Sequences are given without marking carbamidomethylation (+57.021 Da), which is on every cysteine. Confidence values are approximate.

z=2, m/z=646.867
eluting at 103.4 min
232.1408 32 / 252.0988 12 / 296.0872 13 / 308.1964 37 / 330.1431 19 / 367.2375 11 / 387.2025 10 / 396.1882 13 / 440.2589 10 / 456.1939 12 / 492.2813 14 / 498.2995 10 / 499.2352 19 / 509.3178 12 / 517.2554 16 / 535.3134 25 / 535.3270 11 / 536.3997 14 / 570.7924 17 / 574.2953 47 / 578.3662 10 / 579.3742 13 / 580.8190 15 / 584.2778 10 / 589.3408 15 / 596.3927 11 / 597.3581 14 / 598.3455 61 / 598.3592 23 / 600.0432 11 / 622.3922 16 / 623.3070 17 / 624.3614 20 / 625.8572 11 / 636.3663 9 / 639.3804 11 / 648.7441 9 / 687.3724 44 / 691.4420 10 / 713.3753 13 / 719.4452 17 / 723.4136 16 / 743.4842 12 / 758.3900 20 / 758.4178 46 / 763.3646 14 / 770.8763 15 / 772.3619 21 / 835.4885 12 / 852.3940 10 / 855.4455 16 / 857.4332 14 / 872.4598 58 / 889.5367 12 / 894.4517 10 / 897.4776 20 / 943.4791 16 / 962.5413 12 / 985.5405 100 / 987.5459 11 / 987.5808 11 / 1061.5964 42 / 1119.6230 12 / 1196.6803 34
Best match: PPILNALQVDGR
Assignment confidence: 99%
Could also be: -
Modifications: none; Elemental formula: C57H97N17O17; Explained intensity: 44%; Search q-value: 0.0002; Measured neutral mass: 1291.719 Da; Specificity: one end was not made by the enzyme; Residues whose order the peaks leave open: P2-I3, Q8-D10, G11-R12
Peak labels: 232.1408 [y2], 574.2953 [y5], 687.3724 [y6], 758.4178 [y7], 872.4598 [y8], 985.5405 [y9], 598.3455 [y11++], 308.1964 [b3], 535.3270 [b5], 719.4452 [b7], 1061.5964 [b10], 330.1431 [y3-NH3], 589.3408 [b6-NH3], 622.3922 [internal PILNAL]

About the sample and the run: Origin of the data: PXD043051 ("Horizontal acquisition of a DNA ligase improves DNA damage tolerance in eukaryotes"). In terms of species, the sample is from Adineta vaga. The sample: material: whole animal soluble protein extract. Digestion enzyme: trypsin. For these measurements the instrument was timsTOF Pro.